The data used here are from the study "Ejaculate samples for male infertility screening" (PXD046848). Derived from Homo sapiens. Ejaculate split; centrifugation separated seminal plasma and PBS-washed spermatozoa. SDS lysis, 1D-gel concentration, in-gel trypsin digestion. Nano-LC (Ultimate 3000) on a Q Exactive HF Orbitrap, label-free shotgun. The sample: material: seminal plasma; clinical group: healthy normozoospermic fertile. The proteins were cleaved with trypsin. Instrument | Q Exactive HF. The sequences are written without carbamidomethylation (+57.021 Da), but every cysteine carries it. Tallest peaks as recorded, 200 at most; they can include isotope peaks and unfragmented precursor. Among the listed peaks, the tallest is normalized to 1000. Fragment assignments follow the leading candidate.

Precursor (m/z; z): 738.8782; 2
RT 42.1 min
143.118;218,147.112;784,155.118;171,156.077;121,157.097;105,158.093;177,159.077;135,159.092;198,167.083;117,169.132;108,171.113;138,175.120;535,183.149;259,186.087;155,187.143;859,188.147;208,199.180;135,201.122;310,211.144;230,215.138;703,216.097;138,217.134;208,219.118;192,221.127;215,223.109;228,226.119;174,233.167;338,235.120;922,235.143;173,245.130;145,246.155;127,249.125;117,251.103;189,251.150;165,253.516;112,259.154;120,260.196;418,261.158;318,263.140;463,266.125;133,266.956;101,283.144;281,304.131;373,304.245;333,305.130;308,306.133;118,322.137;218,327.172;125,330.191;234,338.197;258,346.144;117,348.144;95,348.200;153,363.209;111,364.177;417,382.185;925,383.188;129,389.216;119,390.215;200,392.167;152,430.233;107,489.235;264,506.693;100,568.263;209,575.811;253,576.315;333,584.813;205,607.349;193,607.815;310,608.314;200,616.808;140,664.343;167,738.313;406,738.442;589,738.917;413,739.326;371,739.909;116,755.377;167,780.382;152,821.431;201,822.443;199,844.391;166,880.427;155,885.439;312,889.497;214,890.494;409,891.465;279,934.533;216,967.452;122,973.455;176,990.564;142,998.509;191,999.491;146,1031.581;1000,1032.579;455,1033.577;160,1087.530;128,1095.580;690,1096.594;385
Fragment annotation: 147.112 = y1, 217.134 = a2, 245.130 = b2, 260.196 = y2, 348.200 = internal HPL, 364.177 = b3-H2O, 382.185 = b3, 383.188 = b3 isotope, 489.235 = internal PLYD, 607.349 = y5, 607.815 = y10-H2O++, 608.314 = internal PHPLY, 616.808 = y10++, 755.377 = b6, 885.439 = y7, 998.509 = y8, 1031.581 = y9-CH4SO, 1032.579 = y9-CH4SO isotope, 1033.577 = y9-CH4SO 2nd isotope, 1095.580 = y9
Proposed peptide: FPHPLYDM[+15.9949]SLLK (high, 99%)
Calculated mass: 1475.7483 Da
Matched intensity: 28%
Cleavages seen: 8 of 11
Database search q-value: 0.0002
Protein match: Prostate-specific antigen (KLK3, P07288)
Protein positions: 96-107
Organism: Homo sapiens
Termini: one end was not made by the enzyme